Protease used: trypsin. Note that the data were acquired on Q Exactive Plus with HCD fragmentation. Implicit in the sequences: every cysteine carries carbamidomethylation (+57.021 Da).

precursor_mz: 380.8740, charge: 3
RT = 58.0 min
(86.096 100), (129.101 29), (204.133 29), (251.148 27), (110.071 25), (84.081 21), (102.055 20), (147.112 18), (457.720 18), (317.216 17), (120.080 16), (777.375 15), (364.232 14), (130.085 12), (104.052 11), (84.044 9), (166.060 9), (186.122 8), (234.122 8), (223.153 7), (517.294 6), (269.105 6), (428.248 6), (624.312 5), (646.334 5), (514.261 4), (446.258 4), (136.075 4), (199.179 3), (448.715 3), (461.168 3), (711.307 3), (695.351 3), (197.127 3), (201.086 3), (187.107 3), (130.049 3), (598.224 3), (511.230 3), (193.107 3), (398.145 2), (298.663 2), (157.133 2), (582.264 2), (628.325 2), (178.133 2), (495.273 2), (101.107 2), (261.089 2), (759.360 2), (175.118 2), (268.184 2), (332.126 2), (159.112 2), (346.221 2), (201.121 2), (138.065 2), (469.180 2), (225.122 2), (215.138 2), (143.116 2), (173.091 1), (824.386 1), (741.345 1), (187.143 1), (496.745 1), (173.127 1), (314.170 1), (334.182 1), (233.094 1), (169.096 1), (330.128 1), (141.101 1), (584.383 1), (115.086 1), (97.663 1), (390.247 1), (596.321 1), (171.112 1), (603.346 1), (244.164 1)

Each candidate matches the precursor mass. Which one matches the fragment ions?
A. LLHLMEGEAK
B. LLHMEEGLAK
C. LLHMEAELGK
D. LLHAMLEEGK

LLHMEAELGK, listed as C.

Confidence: confident
Ions assigned: 86.096 is immonium L/I; 129.101 is y1-H2O; 204.133 is y2; 251.148 is internal LH; 110.071 is immonium H; 84.081 is immonium K-NH3; 102.055 is immonium E; 147.112 is y1; 457.720 is y8²⁺; 317.216 is y3; 777.375 is y7; 364.232 is b3; 130.085 is y1-NH3; 104.052 is immonium M; 84.044 is immonium E-H2O; 186.122 is y2-H2O; 223.153 is internal LH-CO; 517.294 is y5; 269.105 is internal HM; 428.248 is y4-H2O; 624.312 is b5; 646.334 is y6; 514.261 is y9²⁺; 446.258 is y4; 199.179 is a2; 448.715 is y8-H2O²⁺; 461.168 is internal MEAE; 695.351 is b6; 201.086 is internal EA; 187.107 is y2-NH3; 511.230 is internal LHME; 398.145 is internal HME; 628.325 is y6-H2O; 495.273 is b4; 101.107 is immonium K; 261.089 is internal ME; 759.360 is y7-H2O; 332.126 is internal MEA; 159.112 is y3²⁺; 346.221 is b3-H2O; 469.180 is internal HMEA; 143.116 is internal LG-CO; 173.091 is internal EA-CO; 824.386 is b7; 314.170 is internal AEL; 233.094 is internal ME-CO; 330.128 is internal EAE; 596.321 is a5; 171.112 is internal LG